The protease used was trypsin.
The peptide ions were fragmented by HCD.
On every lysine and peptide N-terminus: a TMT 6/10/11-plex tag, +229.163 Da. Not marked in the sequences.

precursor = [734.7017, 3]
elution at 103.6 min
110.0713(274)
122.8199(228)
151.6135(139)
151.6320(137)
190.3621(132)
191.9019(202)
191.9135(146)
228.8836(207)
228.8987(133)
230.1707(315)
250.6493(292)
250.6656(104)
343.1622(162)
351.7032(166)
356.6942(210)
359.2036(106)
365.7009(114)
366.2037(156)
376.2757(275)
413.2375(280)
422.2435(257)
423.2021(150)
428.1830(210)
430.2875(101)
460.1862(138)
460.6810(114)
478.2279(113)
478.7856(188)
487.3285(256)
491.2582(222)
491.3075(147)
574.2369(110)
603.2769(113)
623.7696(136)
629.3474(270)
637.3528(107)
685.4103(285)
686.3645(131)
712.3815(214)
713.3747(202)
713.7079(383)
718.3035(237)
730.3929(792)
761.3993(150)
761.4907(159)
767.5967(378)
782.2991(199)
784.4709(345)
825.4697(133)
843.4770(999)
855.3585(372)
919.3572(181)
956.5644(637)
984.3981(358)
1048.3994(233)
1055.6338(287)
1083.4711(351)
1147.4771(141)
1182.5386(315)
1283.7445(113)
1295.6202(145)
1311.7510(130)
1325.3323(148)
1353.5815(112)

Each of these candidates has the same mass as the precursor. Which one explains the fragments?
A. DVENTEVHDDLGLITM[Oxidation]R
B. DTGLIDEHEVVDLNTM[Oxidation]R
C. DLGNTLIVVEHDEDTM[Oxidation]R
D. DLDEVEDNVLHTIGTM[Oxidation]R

C, namely DLGNTLIVVEHDEDTM[Oxidation]R. b and y ions matched to peaks: 1 for A, 1 for B, 14 for C and 1 for D.

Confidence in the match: confident, 99%
Fragment matches:
423.2021	y3
782.2991	y6
919.3572	y7
460.1862	y7²⁺
1048.3994	y8
1147.4771	y9
574.2369	y9²⁺
623.7696	y10²⁺
629.3474	b4
730.3929	b5
843.4770	b6
956.5644	b7
1055.6338	b8
1283.7445	b10
359.2036	y3-CH4SO
603.2769	y5-CH4SO
718.3035	y6-CH4SO
855.3585	y7-CH4SO
428.1830	y7-CH4SO²⁺
984.3981	y8-CH4SO
1083.4711	y9-CH4SO
1182.5386	y10-CH4SO
1295.6202	y11-CH4SO
712.3815	b5-H2O
713.3747	b5-NH3
825.4697	b6-H2O
430.2875	a2
110.0713	imm. H
230.1707	whole tag